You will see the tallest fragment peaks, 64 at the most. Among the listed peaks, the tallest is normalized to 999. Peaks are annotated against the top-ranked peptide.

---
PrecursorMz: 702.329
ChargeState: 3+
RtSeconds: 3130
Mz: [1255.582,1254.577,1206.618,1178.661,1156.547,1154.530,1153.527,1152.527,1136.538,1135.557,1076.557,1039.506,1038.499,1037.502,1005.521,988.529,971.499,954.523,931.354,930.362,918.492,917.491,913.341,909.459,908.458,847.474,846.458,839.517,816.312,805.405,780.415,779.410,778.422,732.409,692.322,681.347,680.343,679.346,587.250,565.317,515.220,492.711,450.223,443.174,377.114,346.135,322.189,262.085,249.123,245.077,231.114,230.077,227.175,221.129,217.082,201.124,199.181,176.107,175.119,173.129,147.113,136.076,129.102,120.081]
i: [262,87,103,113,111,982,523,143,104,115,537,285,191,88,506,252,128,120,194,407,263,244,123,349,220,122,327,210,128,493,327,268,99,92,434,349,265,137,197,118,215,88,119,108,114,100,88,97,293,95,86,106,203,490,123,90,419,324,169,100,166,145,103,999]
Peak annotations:
129.102	y1-H2O
147.113	y1
262.085	b2
377.114	b3
450.223	y4
587.250	b5
692.322	y6
805.405	y7
816.312	b7
913.341	b8-NH3
918.492	y8
930.362	b8
1005.521	y9
1076.557	y10
Putative peptide: NM(ox)DPLNDNVASLLNQSTDK
Match probability: 90%
PTMs: oxidation on M2 | Residues the ladder does not order: N1-M2, P4-L5, N6-D7, N14-Q15, S16-D18
Apparently also in the isolation window: LLSLTNEEAM(ox)AANEELTIK (3+), giving b2 227.175, y6 732.409, y7 846.458, y8 917.491, b9 971.499, y9 988.529

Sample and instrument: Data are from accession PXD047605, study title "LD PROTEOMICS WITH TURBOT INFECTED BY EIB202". The sample analysed here came from Scophthalmus maximus. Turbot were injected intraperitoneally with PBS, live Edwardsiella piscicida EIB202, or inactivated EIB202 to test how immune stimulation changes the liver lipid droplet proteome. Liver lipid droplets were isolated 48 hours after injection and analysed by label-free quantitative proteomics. The sample: material: liver lipid droplets; time: 48 hours post-injection; treatment: PBS injection (control). The proteins were cleaved with trypsin. Fragmentation was carried out by HCD, with Q Exactive HF as the instrument.